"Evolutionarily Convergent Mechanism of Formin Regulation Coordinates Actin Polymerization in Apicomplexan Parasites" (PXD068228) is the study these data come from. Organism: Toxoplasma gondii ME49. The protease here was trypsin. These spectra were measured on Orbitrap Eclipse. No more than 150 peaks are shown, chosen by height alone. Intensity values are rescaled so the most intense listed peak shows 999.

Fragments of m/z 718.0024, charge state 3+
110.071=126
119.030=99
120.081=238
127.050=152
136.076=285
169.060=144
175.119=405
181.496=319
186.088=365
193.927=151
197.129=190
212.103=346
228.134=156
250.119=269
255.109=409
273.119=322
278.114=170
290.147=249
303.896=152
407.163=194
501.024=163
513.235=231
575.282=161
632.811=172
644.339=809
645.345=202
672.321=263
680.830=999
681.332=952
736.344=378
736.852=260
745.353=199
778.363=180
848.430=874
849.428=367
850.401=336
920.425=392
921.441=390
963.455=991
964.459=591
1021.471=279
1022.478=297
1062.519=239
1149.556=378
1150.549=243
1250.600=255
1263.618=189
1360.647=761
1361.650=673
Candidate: GSQLNYEPNSVDGFPKEDR
Confidence in the match: high
Lower-ranked matches: -
Molecular formula: C92H138N26O34
Bonds covered: 10 of 18
Species: Toxoplasma gondii
Observed mass: 2150.985 Da
Annotation: 120.081 -> imm F; 127.050 -> b(2)-H2O+; 136.076 -> imm Y; 175.119 -> y(1)+; 212.103 -> int. PN; 228.134 -> int. LN; 250.119 -> int. NY-CO; 255.109 -> b(3)-H2O+; 273.119 -> b(3)+; 278.114 -> int. NY; 290.147 -> y(2)+; 513.235 -> int. PNSVD; 575.282 -> y(10)++; 644.339 -> y(5)+; 645.345 -> y(5)+ M+1; 672.321 -> y(12)-NH3++; 680.830 -> y(12)++; 681.332 -> y(12)++ M+1; 736.344 -> y(13)-H2O++; 745.353 -> y(13)++; 848.430 -> y(7)+; 849.428 -> y(7)+ M+1; 963.455 -> y(8)+; 964.459 -> y(8)+ M+1; 1062.519 -> y(9)+; 1149.556 -> y(10)+; 1150.549 -> y(10)+ M+1; 1360.647 -> y(12)+; 1361.650 -> y(12)+ M+1